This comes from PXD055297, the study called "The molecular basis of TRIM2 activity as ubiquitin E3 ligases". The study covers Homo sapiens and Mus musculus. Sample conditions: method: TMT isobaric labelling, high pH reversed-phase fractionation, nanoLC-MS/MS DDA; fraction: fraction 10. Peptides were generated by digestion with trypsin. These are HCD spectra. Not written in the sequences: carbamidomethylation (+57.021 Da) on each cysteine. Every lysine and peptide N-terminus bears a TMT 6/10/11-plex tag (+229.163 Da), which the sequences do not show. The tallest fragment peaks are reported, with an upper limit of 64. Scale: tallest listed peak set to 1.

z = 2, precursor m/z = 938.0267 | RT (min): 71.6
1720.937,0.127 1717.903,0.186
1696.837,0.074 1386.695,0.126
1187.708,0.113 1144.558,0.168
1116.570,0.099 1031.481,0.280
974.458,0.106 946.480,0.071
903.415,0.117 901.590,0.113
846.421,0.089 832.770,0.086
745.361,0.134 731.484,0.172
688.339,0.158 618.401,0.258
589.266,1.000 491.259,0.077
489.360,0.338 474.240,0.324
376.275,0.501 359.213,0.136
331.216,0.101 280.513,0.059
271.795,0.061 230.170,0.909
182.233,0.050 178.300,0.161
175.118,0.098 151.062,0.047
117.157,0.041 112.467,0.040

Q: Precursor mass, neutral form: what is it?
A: 1874.039 Da = 2 × (m/z − 1.00728).

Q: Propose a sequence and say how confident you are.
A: EDDVGTGAGLLEIK
Confidence: 99%

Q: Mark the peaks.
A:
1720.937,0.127 [unassigned] 1717.903,0.186 [unassigned]
1696.837,0.074 [unassigned] 1386.695,0.126 [b12]
1187.708,0.113 [y10] 1144.558,0.168 [b10]
1116.570,0.099 [a10] 1031.481,0.280 [b9]
974.458,0.106 [b8] 946.480,0.071 [unassigned]
903.415,0.117 [b7] 901.590,0.113 [y6]
846.421,0.089 [unassigned] 832.770,0.086 [unassigned]
745.361,0.134 [b5] 731.484,0.172 [y4]
688.339,0.158 [b4] 618.401,0.258 [y3]
589.266,1.000 [b3] 491.259,0.077 [unassigned]
489.360,0.338 [y2] 474.240,0.324 [b2]
376.275,0.501 [y1] 359.213,0.136 [b1]
331.216,0.101 [a1] 280.513,0.059 [unassigned]
271.795,0.061 [unassigned] 230.170,0.909 [intact tag]
182.233,0.050 [unassigned] 178.300,0.161 [unassigned]
175.118,0.098 [unassigned] 151.062,0.047 [unassigned]
117.157,0.041 [unassigned] 112.467,0.040 [unassigned]

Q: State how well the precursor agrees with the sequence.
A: The mass error is -0.7 ppm, as the calculated m/z is 938.0274.

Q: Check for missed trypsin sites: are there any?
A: No missed cleavages.

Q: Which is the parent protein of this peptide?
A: T-complex protein 1 subunit gamma (CCT3, P49368, Homo sapiens), residues 340 to 353; it is shared, with other genes numbering 1.

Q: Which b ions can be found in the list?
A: b1, b2, b3, b4, b5, b7, b8, b9, b10 and b12.